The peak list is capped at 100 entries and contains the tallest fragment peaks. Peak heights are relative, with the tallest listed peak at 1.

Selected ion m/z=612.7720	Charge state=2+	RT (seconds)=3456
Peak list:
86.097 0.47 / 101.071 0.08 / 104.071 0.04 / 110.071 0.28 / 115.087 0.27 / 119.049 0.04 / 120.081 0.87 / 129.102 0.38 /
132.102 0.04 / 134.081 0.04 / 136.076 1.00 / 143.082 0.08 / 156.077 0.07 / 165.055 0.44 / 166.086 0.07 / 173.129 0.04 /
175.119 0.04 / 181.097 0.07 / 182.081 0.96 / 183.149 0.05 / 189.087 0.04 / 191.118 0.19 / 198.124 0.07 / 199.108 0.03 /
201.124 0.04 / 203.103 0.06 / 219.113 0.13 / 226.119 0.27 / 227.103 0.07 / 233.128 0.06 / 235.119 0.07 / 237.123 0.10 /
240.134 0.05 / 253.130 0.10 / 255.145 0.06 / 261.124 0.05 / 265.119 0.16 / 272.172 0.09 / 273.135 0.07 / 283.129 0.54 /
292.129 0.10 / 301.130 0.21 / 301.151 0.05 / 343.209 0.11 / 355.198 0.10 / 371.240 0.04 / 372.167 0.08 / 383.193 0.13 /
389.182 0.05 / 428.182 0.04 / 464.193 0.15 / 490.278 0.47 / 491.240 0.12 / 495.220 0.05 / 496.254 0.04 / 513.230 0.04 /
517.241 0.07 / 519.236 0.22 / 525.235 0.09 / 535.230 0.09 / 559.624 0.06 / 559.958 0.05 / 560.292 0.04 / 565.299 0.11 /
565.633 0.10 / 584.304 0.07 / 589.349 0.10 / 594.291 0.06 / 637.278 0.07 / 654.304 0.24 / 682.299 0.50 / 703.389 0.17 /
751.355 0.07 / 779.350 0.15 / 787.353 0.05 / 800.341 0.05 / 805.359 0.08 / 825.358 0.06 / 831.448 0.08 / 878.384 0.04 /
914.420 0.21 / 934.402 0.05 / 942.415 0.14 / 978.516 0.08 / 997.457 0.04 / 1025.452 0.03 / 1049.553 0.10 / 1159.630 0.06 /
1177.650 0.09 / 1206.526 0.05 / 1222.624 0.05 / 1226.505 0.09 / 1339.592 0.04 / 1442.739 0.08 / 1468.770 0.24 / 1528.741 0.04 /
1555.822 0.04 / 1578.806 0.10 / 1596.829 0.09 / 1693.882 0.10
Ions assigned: 182.081 y1+, 283.129 y2+, 219.113 b2+, 519.236 b4+, 682.299 b5+, 779.350 b6+, 942.415 b7+, 265.119 y2-H2O+, 428.182 y3-H2O+, 525.235 y4-H2O+, 825.358 y6-H2O+, 1025.452 b8-H2O+, 513.230 b8-H2O++, 191.118 a2+, 491.240 a4+, 654.304 a5+, 751.355 a6+, 914.420 a7+, 372.167 int AYH, 464.193 int YHY, 535.230 int AYHY, 110.071 immonium H, 120.081 immonium F, 136.076 immonium Y
Match: FAYHYPYTY
Estimated probability: 0.99
Could also be: none found
Formula: C63H73N11O15 | Precursor error: +0.6 ppm | Intensity explained: 46% | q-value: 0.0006 | Taxon: Homo sapiens | Precursor neutral mass: 1223.529 Da | Order not shown by the fragments: F1-A2, Y3-H4

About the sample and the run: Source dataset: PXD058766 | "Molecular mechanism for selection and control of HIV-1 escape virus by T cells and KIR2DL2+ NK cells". Organisms in this study: Homo sapiens and Human immunodeficiency virus 1. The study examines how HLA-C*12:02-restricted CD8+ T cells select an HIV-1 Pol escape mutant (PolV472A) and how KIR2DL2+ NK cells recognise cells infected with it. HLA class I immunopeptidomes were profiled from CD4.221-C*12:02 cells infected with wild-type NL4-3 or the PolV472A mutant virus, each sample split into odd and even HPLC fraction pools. No protease step here; the peptides were measured undigested. MS used: Q Exactive HF.